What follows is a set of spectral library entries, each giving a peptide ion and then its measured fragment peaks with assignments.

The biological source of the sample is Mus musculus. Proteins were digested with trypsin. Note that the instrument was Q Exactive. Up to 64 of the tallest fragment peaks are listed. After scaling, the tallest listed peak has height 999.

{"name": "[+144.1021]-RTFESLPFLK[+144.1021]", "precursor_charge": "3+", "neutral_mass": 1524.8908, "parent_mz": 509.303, "mz": [110.071,120.081,136.076,145.109,159.092,163.118,175.119,199.108,201.124,217.134,227.103,228.182,229.119,233.165,245.128,276.150,291.152,291.215,299.666,301.199,313.664,324.713,339.688,342.130,362.252,367.744,373.200,375.219,380.270,381.741,383.204,387.198,388.268,404.299,407.240,435.786,437.254,438.284,444.792,446.236,461.266,478.279,489.261,494.326,549.317,551.368,559.323,567.327,581.300,591.363,598.326,609.293,615.834,626.321,638.364,648.421,678.370,737.408,747.391,751.448,765.403,850.491,878.487,898.518], "abundance": [690,999,84,244,59,48,76,48,64,114,45,82,49,93,67,108,49,922,407,97,595,78,70,100,50,82,169,110,75,75,143,157,233,309,65,47,77,657,78,65,78,312,906,85,170,246,45,193,49,127,337,101,71,539,619,210,95,80,155,270,152,191,86,46], "label": ["","immonium F","","tag ion","","","","","","","","","","","","","","y1+","","","","y4++","b4++","","","","","","","","b5++","","","y2+","","","","","","","","","","","","y3+","","","","","","","","","","y4+","b4+","a5+","b5-H2O+","","b5+","a6+","b6+",""]}
Reliability: 0.99

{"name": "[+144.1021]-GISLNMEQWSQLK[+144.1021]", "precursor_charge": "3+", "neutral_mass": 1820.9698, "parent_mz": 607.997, "mz": [101.071,102.055,104.053,110.071,120.081,130.065,136.076,145.108,159.092,163.119,175.119,185.092,197.128,213.086,228.182,240.097,258.192,279.133,291.215,292.178,308.172,315.215,359.241,373.221,384.237,402.246,404.299,436.231,437.785,444.260,487.336,494.307,497.321,514.347,515.332,517.381,522.304,532.359,579.319,583.298,584.302,601.381,617.380,619.390,629.374,630.468,631.472,635.388,648.386,655.391,697.386,704.410,732.418,760.414,778.541,805.469,889.458,889.574,906.484,906.597,957.550,1017.515,1069.663,1070.652], "abundance": [97,80,128,174,389,185,219,415,562,66,189,74,67,74,73,74,123,431,999,178,92,132,100,80,127,209,637,79,73,108,69,114,149,67,338,112,257,94,80,94,97,89,75,457,803,69,99,108,86,102,118,156,66,235,110,184,244,73,67,69,77,148,217,111], "label": ["immonium Q","immonium E","immonium M","","","","","tag ion","immonium W","","","","","","","","","","y1+","","","b2+","","","b3-H2O+","b3+","y2+","","","","a4+","","b4-H2O+","y3-H2O+","b4+","","","y3+","","","","y4-H2O+","","y4+","b5+","","","","","","","","a6+","b6+","","y5+","b7+","","","","","b8+","",""]}
Reliability: 0.99

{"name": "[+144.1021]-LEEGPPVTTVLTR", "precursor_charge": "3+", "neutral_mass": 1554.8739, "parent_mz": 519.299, "mz": [120.081,136.076,145.108,149.045,158.093,169.134,173.129,175.119,185.092,187.144,201.123,215.139,226.155,228.182,258.193,259.140,276.166,281.051,284.160,286.151,291.215,299.062,303.177,308.173,331.685,335.680,372.225,387.236,389.251,395.205,404.299,405.259,414.284,416.261,422.254,453.264,480.294,488.319,490.278,501.317,502.305,503.294,508.289,516.279,555.290,560.316,571.298,573.300,579.327,589.367,604.342,646.390,654.393,662.364,670.354,680.375,690.415,717.427,719.385,737.396,789.484,820.433,868.527,886.536], "abundance": [72,38,117,26,32,40,39,184,28,43,53,30,26,31,54,52,32,75,64,49,578,59,33,38,35,80,34,53,121,61,999,39,33,59,24,49,64,125,38,64,42,183,191,76,86,26,51,890,182,150,426,41,35,50,69,33,366,77,43,51,70,81,34,144], "label": ["","","tag ion","","y1-NH3+","","","y1+","","","","","","","b1+","y2-NH3+","y2+","","","","","","","","","","y3-NH3+","b2+","y3+","","","","","","","","","y4+","","","","","","b3+","b4-H2O+","","","b4+","","y5+","","","","","b5+","","y6+","","","","y7+","","y8-H2O+","y8+"]}
Reliability: 0.99

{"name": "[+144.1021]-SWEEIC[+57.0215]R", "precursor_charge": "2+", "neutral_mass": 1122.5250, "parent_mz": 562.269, "mz": [110.071,112.087,120.081,133.043,136.076,145.108,158.092,159.092,163.118,175.119,188.151,204.146,215.103,232.141,259.092,260.136,263.102,273.119,274.119,291.215,303.178,318.123,335.150,362.252,379.210,384.240,402.239,403.161,404.228,404.299,407.205,419.265,432.221,445.172,448.233,477.295,492.294,505.235,515.258,520.290,532.204,533.269,544.357,547.264,577.276,588.306,590.379,604.305,618.338,619.361,628.343,646.352,676.306,688.383,691.427,706.320,717.390,789.389,864.458,891.505,892.400,961.411,978.543,979.419], "abundance": [54,35,33,62,43,194,79,45,69,466,63,103,57,170,31,116,31,37,57,404,32,133,36,35,34,31,103,37,33,59,99,999,82,31,111,297,79,93,107,120,64,73,37,83,127,57,61,121,35,35,43,39,168,32,72,114,101,30,184,47,246,37,175,615], "label": ["","immonium R-NH3","","immonium C(cam)","","tag ion","y1-NH3+","immonium W","","y1+","","a1+","","b1+","","","","","","","","y2-NH3+","y2+","","","","","","","","","","","int WEE","y3+","","","","","","int EEIC[+57.0215]","","","b3+","y4+","","","","","","","","b4+","","","y5+","","b5+","","","y6+","","",""]}
Reliability: 0.99